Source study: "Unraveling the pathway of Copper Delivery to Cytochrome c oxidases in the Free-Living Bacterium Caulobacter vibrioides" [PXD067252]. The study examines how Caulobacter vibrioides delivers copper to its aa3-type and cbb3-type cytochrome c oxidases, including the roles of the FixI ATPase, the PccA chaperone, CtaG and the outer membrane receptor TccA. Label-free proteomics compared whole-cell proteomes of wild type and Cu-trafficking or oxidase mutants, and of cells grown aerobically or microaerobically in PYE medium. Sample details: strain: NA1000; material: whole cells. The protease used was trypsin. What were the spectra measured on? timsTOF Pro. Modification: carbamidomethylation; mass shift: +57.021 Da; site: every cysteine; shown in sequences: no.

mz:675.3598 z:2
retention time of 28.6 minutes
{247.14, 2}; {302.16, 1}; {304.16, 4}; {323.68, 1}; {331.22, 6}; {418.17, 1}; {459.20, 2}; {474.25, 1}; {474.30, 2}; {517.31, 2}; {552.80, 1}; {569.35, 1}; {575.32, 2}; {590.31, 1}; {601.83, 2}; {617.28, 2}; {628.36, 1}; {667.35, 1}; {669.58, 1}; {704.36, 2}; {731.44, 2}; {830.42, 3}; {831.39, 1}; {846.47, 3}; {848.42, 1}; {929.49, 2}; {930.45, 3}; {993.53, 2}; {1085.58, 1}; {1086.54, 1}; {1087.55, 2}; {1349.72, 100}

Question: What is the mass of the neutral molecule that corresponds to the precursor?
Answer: Evaluating 2 × (m/z − 1.00728) gives 1348.705 Da.

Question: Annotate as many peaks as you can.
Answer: 331.22 -> y2 +RR; 848.42 -> y7; 474.25 -> y8++ +V; 601.83 -> y11++ +VGV; 247.14 -> b2 +FV; 304.16 -> b3 +G; 704.36 -> b7; 628.36 -> y5-H2O; 830.42 -> y7-H2O; 831.39 -> y7-NH3; 929.49 -> y8-H2O; 930.45 -> y8-NH3; 1085.58 -> y10-H2O; 1086.54 -> y10-NH3; 1349.72 -> precursor

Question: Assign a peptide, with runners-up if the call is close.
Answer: FVGVVSDVTDRR
Probability: 99%

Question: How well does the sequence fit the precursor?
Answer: The mass error is -3.6 ppm, as the calculated m/z is 675.3622.

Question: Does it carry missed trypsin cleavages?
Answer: Yes, 1; the enzyme did not cut after R11.